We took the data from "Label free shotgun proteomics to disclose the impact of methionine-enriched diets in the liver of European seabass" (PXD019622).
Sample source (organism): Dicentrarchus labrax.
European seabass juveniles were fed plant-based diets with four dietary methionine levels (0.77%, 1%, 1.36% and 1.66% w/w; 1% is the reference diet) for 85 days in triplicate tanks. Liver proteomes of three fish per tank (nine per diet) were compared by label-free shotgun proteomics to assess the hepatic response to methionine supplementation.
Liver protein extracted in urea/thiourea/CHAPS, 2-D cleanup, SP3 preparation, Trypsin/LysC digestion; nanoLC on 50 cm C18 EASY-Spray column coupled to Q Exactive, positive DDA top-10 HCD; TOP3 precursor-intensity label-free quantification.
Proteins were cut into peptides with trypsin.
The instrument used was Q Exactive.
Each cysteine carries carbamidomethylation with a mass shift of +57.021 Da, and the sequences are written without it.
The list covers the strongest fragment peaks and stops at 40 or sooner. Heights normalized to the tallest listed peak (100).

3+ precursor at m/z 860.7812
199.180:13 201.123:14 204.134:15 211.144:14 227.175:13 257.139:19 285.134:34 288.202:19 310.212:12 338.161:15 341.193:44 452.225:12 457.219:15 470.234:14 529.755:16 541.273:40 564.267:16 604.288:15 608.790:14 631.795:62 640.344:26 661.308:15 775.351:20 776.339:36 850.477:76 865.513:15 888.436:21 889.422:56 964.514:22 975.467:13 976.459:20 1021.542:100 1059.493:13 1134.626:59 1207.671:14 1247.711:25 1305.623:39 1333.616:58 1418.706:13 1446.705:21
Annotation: 204.134: y2; 341.193: y3; 470.234: y4; 541.273: y5; 640.344: y6; 850.477: y8; 964.514: y9; 1021.542: y10; 1134.626: y11; 1247.711: y12; 285.134: b2; 457.219: b4; 604.288: b5; 661.308: b6; 776.339: b7; 889.422: b8; 976.459: b9; 631.795: b12^2; 1333.616: b13; 1446.705: b14; 452.225: y4-H2O; 338.161: b3-H2O; 1059.493: b10-H2O; 257.139: a2; 1305.623: a13; 1418.706: a14; 199.180: internal IL-CO; 201.123: internal LS; 211.144: internal PL; 227.175: internal IL; 310.212: internal PLV
Best hit: HFATFGN[Deamidated]LSTNAAILGNPLVAEHGK
Confidence: leaning, 80%
Competing matches: HFATFGNLSTN[Deamidated]AAILGNPLVAEHGK - doubtful, 15%
Precursor neutral mass: 2579.322 Da